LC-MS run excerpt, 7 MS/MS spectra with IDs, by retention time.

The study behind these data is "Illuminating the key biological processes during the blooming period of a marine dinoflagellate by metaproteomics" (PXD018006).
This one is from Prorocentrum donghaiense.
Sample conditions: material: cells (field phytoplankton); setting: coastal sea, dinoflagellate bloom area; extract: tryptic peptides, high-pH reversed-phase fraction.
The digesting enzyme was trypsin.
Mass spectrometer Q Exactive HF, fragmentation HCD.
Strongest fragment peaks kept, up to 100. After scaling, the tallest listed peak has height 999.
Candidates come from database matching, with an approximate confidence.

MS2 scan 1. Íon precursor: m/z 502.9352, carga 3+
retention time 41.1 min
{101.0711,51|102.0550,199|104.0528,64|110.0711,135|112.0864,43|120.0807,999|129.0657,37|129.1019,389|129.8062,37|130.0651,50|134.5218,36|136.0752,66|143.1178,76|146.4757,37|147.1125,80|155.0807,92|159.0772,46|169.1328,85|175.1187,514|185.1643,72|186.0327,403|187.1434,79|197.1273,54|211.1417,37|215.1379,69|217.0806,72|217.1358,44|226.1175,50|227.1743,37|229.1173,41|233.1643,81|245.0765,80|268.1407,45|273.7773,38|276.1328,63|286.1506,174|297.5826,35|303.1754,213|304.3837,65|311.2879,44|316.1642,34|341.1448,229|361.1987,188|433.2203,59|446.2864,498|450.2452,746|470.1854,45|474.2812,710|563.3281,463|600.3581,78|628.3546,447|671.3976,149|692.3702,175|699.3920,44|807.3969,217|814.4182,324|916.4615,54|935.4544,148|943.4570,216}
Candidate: RFGLPGADELFQR at M+1
Probability: 99%
Peak labels: 175.1187 = y(1), 303.1754 = y(2), 450.2452 = y(3), 563.3281 = y(4), 692.3702 = y(5), 807.3969 = y(6), 935.4544 = y(8), 361.1987 = b(3), 474.2812 = b(4), 628.3546 = b(6), 699.3920 = b(7), 814.4182 = b(8), 943.4570 = b(9), 286.1506 = y(2)-NH3, 433.2203 = y(3)-NH3, 446.2864 = a(4), 600.3581 = a(6), 671.3976 = a(7), 129.0657 = internal-GA, 155.0807 = internal-PG, 211.1417 = internal-LP, 217.0806 = internal-DE-CO, 226.1175 = internal-PGA, 245.0765 = internal-DE, 276.1328 = internal-FQ, 341.1448 = internal-PGAD, 470.1854 = internal-PGADE, 101.0711 = Imm-Q, 102.0550 = Imm-E, 112.0864 = Imm-R-NH3, 120.0807 = Imm-F

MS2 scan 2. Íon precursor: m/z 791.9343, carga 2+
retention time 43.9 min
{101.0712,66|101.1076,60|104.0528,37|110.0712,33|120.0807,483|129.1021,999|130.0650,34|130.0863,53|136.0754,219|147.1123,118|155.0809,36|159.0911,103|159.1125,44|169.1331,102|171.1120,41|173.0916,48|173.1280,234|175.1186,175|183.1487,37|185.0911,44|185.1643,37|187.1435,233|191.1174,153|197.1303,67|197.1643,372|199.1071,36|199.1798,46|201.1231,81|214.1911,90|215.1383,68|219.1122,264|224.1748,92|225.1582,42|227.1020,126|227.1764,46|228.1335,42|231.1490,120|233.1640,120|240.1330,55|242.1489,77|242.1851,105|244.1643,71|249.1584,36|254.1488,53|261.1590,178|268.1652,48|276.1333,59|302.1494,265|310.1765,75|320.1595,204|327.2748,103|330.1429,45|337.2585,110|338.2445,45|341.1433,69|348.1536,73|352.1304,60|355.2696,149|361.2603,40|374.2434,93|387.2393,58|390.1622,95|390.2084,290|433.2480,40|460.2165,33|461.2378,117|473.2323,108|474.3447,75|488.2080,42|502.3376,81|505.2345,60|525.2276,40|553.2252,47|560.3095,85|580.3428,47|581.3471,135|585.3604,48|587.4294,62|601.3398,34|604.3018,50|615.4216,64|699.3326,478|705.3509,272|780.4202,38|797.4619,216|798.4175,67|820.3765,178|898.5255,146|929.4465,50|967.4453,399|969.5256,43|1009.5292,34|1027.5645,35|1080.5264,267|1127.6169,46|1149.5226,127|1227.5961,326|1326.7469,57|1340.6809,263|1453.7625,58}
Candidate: KIIFLFDTVDQSR at M+1
Probability: 99%
Peak labels: 175.1186 = y(1), 390.2084 = y(3), 505.2345 = y(4), 604.3018 = y(5), 705.3509 = y(6), 820.3765 = y(7), 967.4453 = y(8), 1080.5264 = y(9), 1227.5961 = y(10), 1340.6809 = y(11), 1453.7625 = y(12), 242.1851 = b(2), 355.2696 = b(3), 502.3376 = b(4), 615.4216 = b(5), 488.2080 = y(4)-NH3, 224.1748 = b(2)-H2O, 225.1582 = b(2)-NH3, 337.2585 = b(3)-H2O, 338.2445 = b(3)-NH3, 101.1076 = a(1), 214.1911 = a(2), 327.2748 = a(3), 474.3447 = a(4), 587.4294 = a(5), 374.2434 = internal-IIF, 101.0712 = Imm-Q, 120.0807 = Imm-F

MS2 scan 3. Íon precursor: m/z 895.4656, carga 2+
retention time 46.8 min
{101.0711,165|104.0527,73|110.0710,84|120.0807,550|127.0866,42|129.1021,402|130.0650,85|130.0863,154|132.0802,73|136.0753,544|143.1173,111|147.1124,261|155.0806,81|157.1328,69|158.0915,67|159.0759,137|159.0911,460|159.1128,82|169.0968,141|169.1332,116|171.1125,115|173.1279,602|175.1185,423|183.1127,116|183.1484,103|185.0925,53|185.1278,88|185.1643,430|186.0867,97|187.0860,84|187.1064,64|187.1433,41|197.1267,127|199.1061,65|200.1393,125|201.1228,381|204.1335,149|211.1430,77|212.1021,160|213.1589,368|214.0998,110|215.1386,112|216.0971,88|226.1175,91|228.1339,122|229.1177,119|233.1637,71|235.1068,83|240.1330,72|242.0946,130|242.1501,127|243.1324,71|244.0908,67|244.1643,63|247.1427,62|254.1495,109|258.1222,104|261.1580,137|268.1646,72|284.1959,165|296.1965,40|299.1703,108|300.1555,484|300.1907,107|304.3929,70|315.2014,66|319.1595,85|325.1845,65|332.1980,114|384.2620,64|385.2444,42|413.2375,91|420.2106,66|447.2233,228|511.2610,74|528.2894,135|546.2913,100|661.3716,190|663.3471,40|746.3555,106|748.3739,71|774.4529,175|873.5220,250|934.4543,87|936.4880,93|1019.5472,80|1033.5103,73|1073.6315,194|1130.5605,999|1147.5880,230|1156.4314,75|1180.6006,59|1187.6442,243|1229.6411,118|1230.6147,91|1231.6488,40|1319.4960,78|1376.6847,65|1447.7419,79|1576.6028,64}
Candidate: LDALFVPSSLSMPQQR at M+1
Probability: 99%
Peak labels: 175.1185 = y(1), 528.2894 = y(4), 746.3555 = y(6), 1033.5103 = y(9), 1130.5605 = y(10), 1229.6411 = y(11), 1376.6847 = y(12), 229.1177 = b(2), 300.1555 = b(3), 413.2375 = b(4), 158.0915 = y(1)-NH3, 511.2610 = y(4)-NH3, 201.1228 = a(2), 385.2444 = a(4), 332.1980 = internal-ALF, 447.2233 = internal-DALF, 101.0711 = Imm-Q, 104.0527 = Imm-M, 120.0807 = Imm-F

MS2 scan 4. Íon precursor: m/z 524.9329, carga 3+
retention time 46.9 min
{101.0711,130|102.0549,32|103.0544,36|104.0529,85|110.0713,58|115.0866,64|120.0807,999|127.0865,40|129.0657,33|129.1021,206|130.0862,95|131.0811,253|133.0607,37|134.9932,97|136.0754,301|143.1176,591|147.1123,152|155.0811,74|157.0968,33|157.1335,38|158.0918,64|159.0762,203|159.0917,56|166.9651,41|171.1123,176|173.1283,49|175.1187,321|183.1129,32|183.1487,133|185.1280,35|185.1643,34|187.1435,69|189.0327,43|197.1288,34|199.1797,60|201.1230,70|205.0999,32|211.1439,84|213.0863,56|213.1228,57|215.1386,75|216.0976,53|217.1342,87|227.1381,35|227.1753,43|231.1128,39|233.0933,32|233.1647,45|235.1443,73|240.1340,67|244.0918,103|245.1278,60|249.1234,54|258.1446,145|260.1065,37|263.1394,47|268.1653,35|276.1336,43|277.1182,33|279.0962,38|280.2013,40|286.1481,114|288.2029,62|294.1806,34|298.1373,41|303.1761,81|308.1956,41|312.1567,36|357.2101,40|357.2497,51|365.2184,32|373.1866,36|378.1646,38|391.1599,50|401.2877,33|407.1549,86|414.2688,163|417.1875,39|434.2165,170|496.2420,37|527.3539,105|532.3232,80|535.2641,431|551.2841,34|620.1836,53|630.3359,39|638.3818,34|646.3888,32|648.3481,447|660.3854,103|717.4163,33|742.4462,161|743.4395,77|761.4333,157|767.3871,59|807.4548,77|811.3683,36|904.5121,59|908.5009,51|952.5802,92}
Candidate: SAVYDQFLLTMQR at M+1
Probability: 98%
Peak labels: 175.1187 = y(1), 303.1761 = y(2), 434.2165 = y(3), 535.2641 = y(4), 648.3481 = y(5), 761.4333 = y(6), 908.5009 = y(7), 159.0762 = b(2), 258.1446 = b(3), 811.3683 = b(7), 158.0918 = y(1)-NH3, 286.1481 = y(2)-NH3, 417.1875 = y(3)-NH3, 630.3359 = y(5)-H2O, 240.1340 = b(3)-H2O, 131.0811 = a(2), 143.1176 = internal-AV-CO, 171.1123 = internal-AV, 187.1435 = internal-LT-CO, 197.1288 = internal-LT-H2O, 199.1797 = internal-LL-CO, 205.0999 = internal-TM-CO, 215.1386 = internal-LT, 216.0976 = internal-DQ-CO, 227.1753 = internal-LL, 233.0933 = internal-TM, 235.1443 = internal-VY-CO, 244.0918 = internal-DQ, 260.1065 = internal-MQ, 263.1394 = internal-VY, 276.1336 = internal-QF, 279.0962 = internal-YD, 378.1646 = internal-VYD, 391.1599 = internal-DQF, 407.1549 = internal-YDQ, 101.0711 = Imm-Q, 104.0529 = Imm-M, 120.0807 = Imm-F, 136.0754 = Imm-Y

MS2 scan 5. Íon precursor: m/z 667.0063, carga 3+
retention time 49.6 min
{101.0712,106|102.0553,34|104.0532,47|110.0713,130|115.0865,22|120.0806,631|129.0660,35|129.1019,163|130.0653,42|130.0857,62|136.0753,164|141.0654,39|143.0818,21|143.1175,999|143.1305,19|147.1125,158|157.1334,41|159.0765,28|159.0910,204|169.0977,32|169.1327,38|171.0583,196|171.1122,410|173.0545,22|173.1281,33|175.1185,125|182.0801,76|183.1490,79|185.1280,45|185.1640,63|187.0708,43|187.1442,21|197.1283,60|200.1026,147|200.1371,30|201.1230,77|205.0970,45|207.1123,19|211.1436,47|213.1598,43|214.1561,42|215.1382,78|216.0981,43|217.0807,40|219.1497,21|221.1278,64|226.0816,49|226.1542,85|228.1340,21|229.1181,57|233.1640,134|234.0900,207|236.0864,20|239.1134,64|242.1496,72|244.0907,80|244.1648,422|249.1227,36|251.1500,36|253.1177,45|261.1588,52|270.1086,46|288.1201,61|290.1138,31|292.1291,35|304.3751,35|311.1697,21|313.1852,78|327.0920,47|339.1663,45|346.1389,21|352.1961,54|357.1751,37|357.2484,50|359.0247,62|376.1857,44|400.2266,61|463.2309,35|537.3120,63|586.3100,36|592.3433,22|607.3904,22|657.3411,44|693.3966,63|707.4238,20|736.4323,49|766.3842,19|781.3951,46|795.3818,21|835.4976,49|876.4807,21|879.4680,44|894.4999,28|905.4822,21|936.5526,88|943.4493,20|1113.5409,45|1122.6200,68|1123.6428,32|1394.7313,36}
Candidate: GIADTFGSQWTVEHLLPK
Probability: 90%
Peak labels: 147.1125 = y(1), 244.1648 = y(2), 357.2484 = y(3), 607.3904 = y(5), 736.4323 = y(6), 835.4976 = y(7), 936.5526 = y(8), 1122.6200 = y(9), 1394.7313 = y(12), 171.1122 = b(2), 242.1496 = b(3), 357.1751 = b(4), 129.1019 = y(1)-H2O, 130.0857 = y(1)-NH3, 226.1542 = y(2)-H2O, 339.1663 = b(4)-H2O, 143.1175 = a(2), 214.1561 = a(3), 157.1334 = internal-IA-CO, 159.0765 = internal-AD-CO, 173.1281 = internal-TV-CO, 183.1490 = internal-LP-CO, 185.1280 = internal-IA, 187.0708 = internal-AD, 201.1230 = internal-TV, 205.0970 = internal-FG, 211.1436 = internal-LP, 216.0981 = internal-SQ, 217.0807 = internal-DT, 221.1278 = internal-TF-CO, 229.1181 = internal-VE, 249.1227 = internal-TF, 251.1500 = internal-HL, 270.1086 = internal-ADT-H2O, 288.1201 = internal-ADT, 292.1291 = internal-FGS, 101.0712 = Imm-Q, 102.0553 = Imm-E, 110.0713 = Imm-H, 120.0806 = Imm-F, 159.0910 = Imm-W

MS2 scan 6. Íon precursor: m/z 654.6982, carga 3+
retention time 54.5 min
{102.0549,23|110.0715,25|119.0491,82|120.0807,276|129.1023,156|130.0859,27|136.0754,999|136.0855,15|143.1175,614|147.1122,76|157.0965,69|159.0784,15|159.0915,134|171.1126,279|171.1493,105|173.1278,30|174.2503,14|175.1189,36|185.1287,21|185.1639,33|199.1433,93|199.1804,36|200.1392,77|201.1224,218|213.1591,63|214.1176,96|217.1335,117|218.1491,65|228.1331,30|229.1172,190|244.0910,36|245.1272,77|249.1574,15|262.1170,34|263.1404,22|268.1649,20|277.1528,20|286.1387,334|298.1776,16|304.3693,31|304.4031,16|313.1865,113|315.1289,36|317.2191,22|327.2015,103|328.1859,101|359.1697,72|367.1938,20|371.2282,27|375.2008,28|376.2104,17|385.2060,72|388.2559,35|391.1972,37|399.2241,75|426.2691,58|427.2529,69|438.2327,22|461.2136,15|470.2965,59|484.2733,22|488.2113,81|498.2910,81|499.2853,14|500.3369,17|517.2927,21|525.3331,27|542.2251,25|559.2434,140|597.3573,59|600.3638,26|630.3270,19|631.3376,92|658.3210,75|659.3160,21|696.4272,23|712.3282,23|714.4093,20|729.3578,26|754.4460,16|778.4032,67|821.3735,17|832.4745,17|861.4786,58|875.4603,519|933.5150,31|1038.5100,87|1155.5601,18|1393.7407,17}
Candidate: GIDLVVVNLYPFNEAVAK at M+1
Probability: 98%
Peak labels: 147.1122 = y(1), 218.1491 = y(2), 317.2191 = y(3), 388.2559 = y(4), 517.2927 = y(5), 631.3376 = y(6), 778.4032 = y(7), 875.4603 = y(8), 438.2327 = y(8)^2+, 1038.5100 = y(9), 171.1126 = b(2), 286.1387 = b(3), 399.2241 = b(4), 498.2910 = b(5), 597.3573 = b(6), 696.4272 = b(7), 129.1023 = y(1)-H2O, 130.0859 = y(1)-NH3, 200.1392 = y(2)-H2O, 201.1224 = y(2)-NH3, 371.2282 = y(4)-NH3, 499.2853 = y(5)-H2O, 143.1175 = a(2), 470.2965 = a(5), 171.1493 = internal-VV-CO, 185.1639 = internal-LV-CO, 199.1433 = internal-VV, 213.1591 = internal-LV, 214.1176 = internal-VN, 217.1335 = internal-PF-CO, 228.1331 = internal-NL, 229.1172 = internal-ID, 244.0910 = internal-NE, 245.1272 = internal-PF, 249.1574 = internal-LY-CO, 262.1170 = internal-FN, 277.1528 = internal-LY, 313.1865 = internal-VVN, 315.1289 = internal-NEA, 327.2015 = internal-VNL, 328.1859 = internal-DLV, 359.1697 = internal-PFN, 391.1972 = internal-NLY, 426.2691 = internal-VVNL, 427.2529 = internal-DLVV, 488.2113 = internal-PFNE, 658.3210 = internal-PFNEAV, 102.0549 = Imm-E, 120.0807 = Imm-F, 136.0754 = Imm-Y

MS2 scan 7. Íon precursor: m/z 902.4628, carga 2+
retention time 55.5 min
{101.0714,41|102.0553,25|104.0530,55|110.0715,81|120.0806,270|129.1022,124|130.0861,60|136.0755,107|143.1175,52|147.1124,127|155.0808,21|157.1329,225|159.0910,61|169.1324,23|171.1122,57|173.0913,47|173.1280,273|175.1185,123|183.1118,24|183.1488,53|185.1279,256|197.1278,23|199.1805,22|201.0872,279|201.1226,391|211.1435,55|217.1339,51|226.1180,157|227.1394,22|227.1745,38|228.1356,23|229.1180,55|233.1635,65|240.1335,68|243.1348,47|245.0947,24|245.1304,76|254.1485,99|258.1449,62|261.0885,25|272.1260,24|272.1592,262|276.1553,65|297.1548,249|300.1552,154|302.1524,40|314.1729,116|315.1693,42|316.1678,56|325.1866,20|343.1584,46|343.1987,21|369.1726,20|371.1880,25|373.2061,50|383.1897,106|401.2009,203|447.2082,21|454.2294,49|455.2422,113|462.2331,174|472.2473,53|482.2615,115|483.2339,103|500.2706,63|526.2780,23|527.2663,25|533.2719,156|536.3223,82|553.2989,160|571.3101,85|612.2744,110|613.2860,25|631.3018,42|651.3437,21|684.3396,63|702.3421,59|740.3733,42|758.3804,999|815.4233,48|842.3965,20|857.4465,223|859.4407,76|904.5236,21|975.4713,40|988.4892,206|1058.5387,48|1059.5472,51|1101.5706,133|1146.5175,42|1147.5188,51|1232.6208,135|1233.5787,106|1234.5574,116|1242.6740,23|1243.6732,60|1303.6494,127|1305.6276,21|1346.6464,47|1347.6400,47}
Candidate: SLAEVAMLMVPQAWEK at M+1
Probability: 99%
Peak labels: 147.1124 = y(1), 276.1553 = y(2), 462.2331 = y(3), 533.2719 = y(4), 758.3804 = y(6), 857.4465 = y(7), 988.4892 = y(8), 1101.5706 = y(9), 1232.6208 = y(10), 1303.6494 = y(11), 201.1226 = b(2), 272.1592 = b(3), 401.2009 = b(4), 500.2706 = b(5), 571.3101 = b(6), 702.3421 = b(7), 815.4233 = b(8), 129.1022 = y(1)-H2O, 130.0861 = y(1)-NH3, 258.1449 = y(2)-H2O, 740.3733 = y(6)-H2O, 183.1118 = b(2)-H2O, 254.1485 = b(3)-H2O, 383.1897 = b(4)-H2O, 482.2615 = b(5)-H2O, 553.2989 = b(6)-H2O, 684.3396 = b(7)-H2O, 173.1280 = a(2), 373.2061 = a(4), 143.1175 = internal-VA-CO, 157.1329 = internal-LA-CO, 169.1324 = internal-VP-CO, 171.1122 = internal-VA, 173.0913 = internal-AE-CO, 185.1279 = internal-LA, 197.1278 = internal-VP, 201.0872 = internal-AE, 217.1339 = internal-ML-CO, 226.1180 = internal-PQ, 229.1180 = internal-EV, 245.1304 = internal-ML, 297.1548 = internal-PQA, 300.1552 = internal-AEV, 302.1524 = internal-VAM, 316.1678 = internal-AML, 325.1866 = internal-VPQ, 447.2082 = internal-AMLM, 483.2339 = internal-PQAW, 612.2744 = internal-PQAWE, 101.0714 = Imm-Q, 102.0553 = Imm-E, 104.0530 = Imm-M, 159.0910 = Imm-W